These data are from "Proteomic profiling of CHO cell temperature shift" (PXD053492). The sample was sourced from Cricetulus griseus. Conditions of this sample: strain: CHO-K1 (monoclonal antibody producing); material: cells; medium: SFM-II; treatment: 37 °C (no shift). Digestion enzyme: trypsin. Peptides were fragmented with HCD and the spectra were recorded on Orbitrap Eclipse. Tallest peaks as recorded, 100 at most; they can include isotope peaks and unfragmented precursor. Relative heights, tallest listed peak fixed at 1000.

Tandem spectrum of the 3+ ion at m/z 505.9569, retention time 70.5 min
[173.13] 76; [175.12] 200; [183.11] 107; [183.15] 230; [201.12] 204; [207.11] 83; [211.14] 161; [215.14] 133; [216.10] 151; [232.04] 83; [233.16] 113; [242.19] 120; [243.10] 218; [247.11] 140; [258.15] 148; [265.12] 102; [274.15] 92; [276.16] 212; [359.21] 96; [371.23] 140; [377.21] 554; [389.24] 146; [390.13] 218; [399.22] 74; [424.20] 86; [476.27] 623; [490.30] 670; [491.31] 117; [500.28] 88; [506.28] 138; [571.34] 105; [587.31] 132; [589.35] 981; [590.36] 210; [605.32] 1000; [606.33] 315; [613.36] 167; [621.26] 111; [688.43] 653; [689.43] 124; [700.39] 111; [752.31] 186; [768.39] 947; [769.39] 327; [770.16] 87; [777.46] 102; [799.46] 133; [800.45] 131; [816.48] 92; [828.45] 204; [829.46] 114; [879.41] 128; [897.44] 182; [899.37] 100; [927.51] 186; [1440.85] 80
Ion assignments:
* 276.16 = y2
* 389.24 = y3
* 476.27 = y4
* 589.35 = y5
* 688.43 = y6
* 816.48 = y7
* 242.19 = b2
* 371.23 = b3
* 613.36 = b5
* 700.39 = b6
* 828.45 = b7
* 927.51 = b8
* 258.15 = y2-H2O
* 571.34 = y5-H2O
* 799.46 = y7-NH3
* 800.45 = a7
* 500.28 = prec-NH3+++
* 590.36 = y5 isotope
* 689.43 = y6 isotope
* 829.46 = b7 isotope
Best candidate: LKELESQVLSLEK (prob. 99%)
Mods: none; Precursor error: -4.4 ppm; Bonds covered: 9 of 12; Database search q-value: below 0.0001; Residues whose order the peaks leave open: L1-K2, L4-E5, E12-K13